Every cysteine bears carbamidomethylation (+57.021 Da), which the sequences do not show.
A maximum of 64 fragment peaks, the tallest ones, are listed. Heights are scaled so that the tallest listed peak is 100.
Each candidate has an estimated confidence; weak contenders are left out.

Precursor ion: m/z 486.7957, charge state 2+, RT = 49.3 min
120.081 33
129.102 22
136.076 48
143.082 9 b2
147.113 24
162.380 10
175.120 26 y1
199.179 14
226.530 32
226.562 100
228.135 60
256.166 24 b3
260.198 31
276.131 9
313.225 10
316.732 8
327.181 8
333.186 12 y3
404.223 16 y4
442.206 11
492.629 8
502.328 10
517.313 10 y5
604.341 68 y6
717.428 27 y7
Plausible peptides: {"AALLSIAGTR": 0.99}
Mods: none; Chemical formula: C42H77N13O13; Theoretical neutral mass: 971.5764 Da; Precursor error: +0.5 ppm; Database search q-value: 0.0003; Residues the ladder does not order: G8-T9

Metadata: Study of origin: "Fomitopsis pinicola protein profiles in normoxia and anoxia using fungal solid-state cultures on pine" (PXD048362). This sample is of Fomitopsis pinicola origin. Proteolysis was carried out with trypsin. Which instrument? Orbitrap Exploris 480.